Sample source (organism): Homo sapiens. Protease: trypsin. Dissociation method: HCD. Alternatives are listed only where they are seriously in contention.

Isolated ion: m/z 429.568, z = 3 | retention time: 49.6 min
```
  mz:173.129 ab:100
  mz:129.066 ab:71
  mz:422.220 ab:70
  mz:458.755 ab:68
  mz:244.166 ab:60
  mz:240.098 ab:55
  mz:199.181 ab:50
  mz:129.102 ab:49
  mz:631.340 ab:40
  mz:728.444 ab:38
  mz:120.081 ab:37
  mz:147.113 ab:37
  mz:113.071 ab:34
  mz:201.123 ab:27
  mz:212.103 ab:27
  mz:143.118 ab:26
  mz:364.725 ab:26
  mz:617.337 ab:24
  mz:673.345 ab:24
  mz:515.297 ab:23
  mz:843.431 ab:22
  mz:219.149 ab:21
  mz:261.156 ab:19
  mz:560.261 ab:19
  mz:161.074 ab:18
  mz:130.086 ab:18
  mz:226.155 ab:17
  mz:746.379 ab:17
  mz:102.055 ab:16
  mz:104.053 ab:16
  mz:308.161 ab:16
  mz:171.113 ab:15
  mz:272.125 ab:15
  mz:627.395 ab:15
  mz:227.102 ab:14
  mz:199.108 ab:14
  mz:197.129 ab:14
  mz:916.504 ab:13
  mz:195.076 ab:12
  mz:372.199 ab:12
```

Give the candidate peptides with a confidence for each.
1. EQLGMTNRLPK 99%

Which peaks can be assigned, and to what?
102.055 [a1]; 104.053 [imm(M)]; 129.102 [y1-H2O]; 130.086 [y1-NH3]; 147.113 [y1]; 226.155 [y2-H2O]; 240.098 [b2-H2O]; 244.166 [y2]; 364.725 [y6^2+]; 372.199 [internal-TNR]; 458.755 [y8^2+]; 515.297 [y9^2+]; 627.395 [y5]; 728.444 [y6]; 916.504 [y8]